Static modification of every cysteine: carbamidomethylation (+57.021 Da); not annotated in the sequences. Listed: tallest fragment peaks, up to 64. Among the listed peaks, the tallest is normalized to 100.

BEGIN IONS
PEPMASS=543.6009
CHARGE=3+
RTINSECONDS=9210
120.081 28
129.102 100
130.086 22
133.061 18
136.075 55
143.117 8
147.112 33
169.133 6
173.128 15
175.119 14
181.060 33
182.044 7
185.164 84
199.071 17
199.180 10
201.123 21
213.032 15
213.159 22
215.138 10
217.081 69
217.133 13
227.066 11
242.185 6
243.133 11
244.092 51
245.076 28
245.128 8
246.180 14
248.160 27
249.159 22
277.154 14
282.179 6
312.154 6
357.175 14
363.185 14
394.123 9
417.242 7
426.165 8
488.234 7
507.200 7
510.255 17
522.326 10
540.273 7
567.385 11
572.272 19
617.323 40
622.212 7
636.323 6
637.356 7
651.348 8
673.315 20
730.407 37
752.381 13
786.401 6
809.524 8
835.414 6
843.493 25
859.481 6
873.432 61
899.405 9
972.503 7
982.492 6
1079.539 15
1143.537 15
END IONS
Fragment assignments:
ion	m/z
Imm-F	120.08
y1-H2O	129.10
y1-NH3	130.09
Imm-Y	136.08
y1	147.11
a2	217.08
b2-H2O	227.07
b2	245.08
y2	246.18
b6-NH3++	357.18
int DDY	394.12
y4	522.33
y9-CH4SO++	540.27
y9++	572.27
int PFM[Oxidation]DD	622.21
y10++	636.32
y5	637.36
y6	752.38
y7-CH4SO	835.41
y8-CH4SO	982.49
y9-CH4SO	1079.54
y9	1143.54
Ranking: {"DELKPFM[Oxidation]DDYLVK": "99%"}
PTMs: oxidation on M7 | Molecular formula: C74H113N15O24S | Theoretical neutral mass: 1627.7804 Da | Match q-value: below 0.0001 | Protein: Apolipoprotein A-Ib (apoa1b, A0A0R4IKF0) | Position in protein: 133-145 | Species: Danio rerio | Precursor neutral mass: 1627.781 Da

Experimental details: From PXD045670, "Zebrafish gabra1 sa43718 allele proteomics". The sample was obtained from Danio rerio. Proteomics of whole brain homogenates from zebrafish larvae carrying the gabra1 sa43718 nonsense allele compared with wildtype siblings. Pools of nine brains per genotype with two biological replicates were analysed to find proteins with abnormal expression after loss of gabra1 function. Conditions of this sample: material: whole brain homogenate. Cleaved with trypsin. Instrument = Q Exactive.